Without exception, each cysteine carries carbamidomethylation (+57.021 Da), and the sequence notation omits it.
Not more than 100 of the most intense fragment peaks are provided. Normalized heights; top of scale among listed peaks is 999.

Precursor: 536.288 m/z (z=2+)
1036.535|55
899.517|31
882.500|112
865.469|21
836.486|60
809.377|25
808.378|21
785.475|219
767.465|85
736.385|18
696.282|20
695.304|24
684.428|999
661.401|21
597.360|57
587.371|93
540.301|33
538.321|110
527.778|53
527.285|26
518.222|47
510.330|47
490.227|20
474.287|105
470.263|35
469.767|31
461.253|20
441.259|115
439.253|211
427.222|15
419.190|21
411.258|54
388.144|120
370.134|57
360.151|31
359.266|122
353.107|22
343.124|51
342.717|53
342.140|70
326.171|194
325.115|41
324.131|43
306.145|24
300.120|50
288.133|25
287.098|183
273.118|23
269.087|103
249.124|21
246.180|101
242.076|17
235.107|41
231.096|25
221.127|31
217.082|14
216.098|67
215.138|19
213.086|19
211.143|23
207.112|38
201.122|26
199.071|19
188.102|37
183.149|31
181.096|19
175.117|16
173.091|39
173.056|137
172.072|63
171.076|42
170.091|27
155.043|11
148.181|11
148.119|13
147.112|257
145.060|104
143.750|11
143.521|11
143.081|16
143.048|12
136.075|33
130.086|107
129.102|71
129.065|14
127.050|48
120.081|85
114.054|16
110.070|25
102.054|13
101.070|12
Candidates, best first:
#1 DGNTPLDLVK (99%)
Modifications: none
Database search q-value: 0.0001
Order not fixed by the main ion series: D1-G2
Annotation:
m/z 684.428: y(6)
m/z 147.112: y(1)
m/z 785.475: y(7)
m/z 439.253: PLDL internal
m/z 326.171: PLD internal
m/z 287.098: b(3)
m/z 173.056: b(2)
m/z 359.266: y(3)
m/z 388.144: b(4)
m/z 441.259: y(8)-18(2+)
m/z 882.500: y(8)-17
m/z 538.321: PLDLV internal
m/z 130.086: y(1)-17
m/z 474.287: y(4)
m/z 145.060: a(2)
m/z 269.087: b(3)-18
m/z 246.180: y(2)
m/z 587.371: y(5)
m/z 767.465: y(7)-18
m/z 129.102: y(1)-18
m/z 216.098: NT internal
m/z 172.072: GN internal
m/z 370.134: b(4)-18
m/z 527.778: precursor-17(2+)
m/z 342.717: y(6)(2+)
m/z 188.102: NT-28 internal
m/z 470.263: y(9)-17(2+)
m/z 899.517: y(8)
m/z 360.151: a(4)
m/z 183.149: PL-28 internal
m/z 469.767: y(9)-18(2+)
m/z 527.285: precursor-18(2+)
m/z 695.304: b(7)-18
m/z 273.118: GNT internal
m/z 211.143: PL internal
m/z 808.378: b(8)-18
m/z 696.282: b(7)-17
m/z 155.043: b(2)-18

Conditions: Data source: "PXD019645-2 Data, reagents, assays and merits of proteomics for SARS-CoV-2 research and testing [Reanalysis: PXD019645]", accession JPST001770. The digestion used trypsin. Tandem mass spectra were obtained on Orbitrap Fusion Lumos.